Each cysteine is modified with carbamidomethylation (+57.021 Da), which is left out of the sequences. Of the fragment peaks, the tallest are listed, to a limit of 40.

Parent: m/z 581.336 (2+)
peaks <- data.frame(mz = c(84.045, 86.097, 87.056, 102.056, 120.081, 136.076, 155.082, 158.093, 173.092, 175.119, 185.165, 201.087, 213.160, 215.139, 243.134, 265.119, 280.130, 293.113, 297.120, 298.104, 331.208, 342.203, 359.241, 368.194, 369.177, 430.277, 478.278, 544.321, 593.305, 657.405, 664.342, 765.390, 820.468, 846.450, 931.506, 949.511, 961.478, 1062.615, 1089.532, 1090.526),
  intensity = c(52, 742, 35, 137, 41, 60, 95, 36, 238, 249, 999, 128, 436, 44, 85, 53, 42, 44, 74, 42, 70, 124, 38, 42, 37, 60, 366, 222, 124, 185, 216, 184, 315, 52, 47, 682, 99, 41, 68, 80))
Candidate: VIEYLNAALR (confidence 99%)
Formula: C53H88N14O15; Monoisotopic mass: 1160.6554 Da; Backbone bonds with an ion: 7 of 9; Source protein: Bacterioferritin (Pden_0616, A1AZN4); Protein's organism: Paracoccus denitrificans; Neutral mass: 1160.657 Da; Residues the ladder does not order: V1-I2, A8-L9
Identified fragments: 84.045 Imm-E-H2O | 86.097 Imm-L/I | 87.056 Imm-N | 102.056 Imm-E | 136.076 Imm-Y | 158.093 y1-NH3 | 175.119 y1 | 185.165 a2 | 213.160 b2 | 215.139 internal IE-CO | 243.134 internal IE | 265.119 internal EY-CO | 293.113 internal EY | 342.203 b3 | 359.241 y3 | 430.277 y4 | 544.321 y5 | 657.405 y6 | 820.468 y7 | 931.506 y8-H2O | 949.511 y8

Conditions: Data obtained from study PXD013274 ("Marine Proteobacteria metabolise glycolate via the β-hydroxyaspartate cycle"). The sample analysed here came from Paracoccus denitrificans PD1222. Conditions of this sample: strain: PD1222; material: cells; time: mid-exponential phase; extract: SDS lysate, tryptic peptides (SP3). Protease: trypsin. The peptides were measured on Q Exactive.